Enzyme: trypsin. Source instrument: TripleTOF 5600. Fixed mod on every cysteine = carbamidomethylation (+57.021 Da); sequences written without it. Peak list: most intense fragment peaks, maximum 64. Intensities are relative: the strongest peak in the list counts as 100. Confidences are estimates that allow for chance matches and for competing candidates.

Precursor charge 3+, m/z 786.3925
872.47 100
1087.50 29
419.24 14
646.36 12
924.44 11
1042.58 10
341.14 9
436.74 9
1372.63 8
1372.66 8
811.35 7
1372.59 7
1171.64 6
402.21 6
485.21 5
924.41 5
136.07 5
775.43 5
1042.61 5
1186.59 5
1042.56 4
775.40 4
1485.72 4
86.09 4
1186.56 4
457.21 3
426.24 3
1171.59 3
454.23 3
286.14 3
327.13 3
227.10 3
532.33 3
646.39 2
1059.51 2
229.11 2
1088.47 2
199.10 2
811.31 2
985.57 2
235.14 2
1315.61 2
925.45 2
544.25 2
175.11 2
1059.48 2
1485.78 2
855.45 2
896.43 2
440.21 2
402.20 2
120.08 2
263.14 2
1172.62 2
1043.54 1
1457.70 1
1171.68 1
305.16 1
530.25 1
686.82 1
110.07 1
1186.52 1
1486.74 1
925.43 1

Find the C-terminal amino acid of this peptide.
Arginine [R].

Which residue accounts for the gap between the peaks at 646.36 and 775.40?
The step is 129.04; glutamate (E) has residue mass 129.04 and matches it.

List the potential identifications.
{"FEAHPNDLYVEGLPENIPFR": "99%"}

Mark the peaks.
286.14  internal-VEG
305.16  y2-NH3
402.21  y3-NH3
419.24  y3
436.74  y7++
454.23  internal-LPEN
485.21  b4
532.33  y4
544.25  b9++
646.36  y5
686.82  b12++
775.40  y6
811.35  b7
855.45  y7-NH3
872.47  y7
896.43  a8
924.41  b8
1042.58  y9
1087.50  b9
1171.59  y10
1186.56  b10
1315.61  b11
1372.63  b12
1485.72  b13

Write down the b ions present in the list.
b4, b7, b8, b9, b10, b11, b12 and b13.